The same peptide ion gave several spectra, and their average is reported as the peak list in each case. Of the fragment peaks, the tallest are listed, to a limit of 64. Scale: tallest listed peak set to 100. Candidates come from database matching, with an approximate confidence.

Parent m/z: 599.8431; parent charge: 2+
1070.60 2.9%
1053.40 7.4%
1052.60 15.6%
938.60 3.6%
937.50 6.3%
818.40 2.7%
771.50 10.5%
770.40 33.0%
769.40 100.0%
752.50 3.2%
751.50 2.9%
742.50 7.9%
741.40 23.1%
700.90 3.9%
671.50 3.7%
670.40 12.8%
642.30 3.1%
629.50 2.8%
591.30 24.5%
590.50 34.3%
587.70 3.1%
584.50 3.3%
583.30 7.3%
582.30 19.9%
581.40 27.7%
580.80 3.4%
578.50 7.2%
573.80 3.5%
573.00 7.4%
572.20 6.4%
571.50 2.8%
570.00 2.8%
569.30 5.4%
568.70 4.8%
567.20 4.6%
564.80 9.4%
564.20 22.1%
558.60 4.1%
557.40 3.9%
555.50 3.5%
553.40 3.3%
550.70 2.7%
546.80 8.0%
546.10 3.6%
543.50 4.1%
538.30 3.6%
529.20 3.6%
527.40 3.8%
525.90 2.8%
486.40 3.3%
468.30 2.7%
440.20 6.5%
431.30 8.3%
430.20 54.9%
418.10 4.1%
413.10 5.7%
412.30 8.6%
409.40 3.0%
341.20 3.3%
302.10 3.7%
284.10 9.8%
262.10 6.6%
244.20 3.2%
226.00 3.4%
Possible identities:
#1 RELASLVPADK	98%
PTMs: none
Elemental formula: C52H91N15O17
From protein: Sulfide:quinone oxidoreductase, mitochondrial (hmt2, O94284)
Protein positions: 101-111
Order not fixed by the main ion series: R1-S5, P8-A9
Fragment ions: {"262.10": "y2", "430.20": "y4", "557.40": "b5", "670.40": "b6", "769.40": "b7", "937.50": "b9", "1052.60": "b10", "244.20": "y2-H2O", "751.50": "b7-H2O", "752.50": "b7-NH3", "741.40": "a7", "590.50": "prec-H2O 2+", "431.30": "y4 M+1", "671.50": "b6 M+1", "770.40": "b7 M+1", "938.60": "b9 M+1", "1053.40": "b10 M+1"}

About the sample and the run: This sample is of Schizosaccharomyces pombe origin. The fragments were produced by CID. Fragment masses are of low resolution, good to about 0.5 m/z.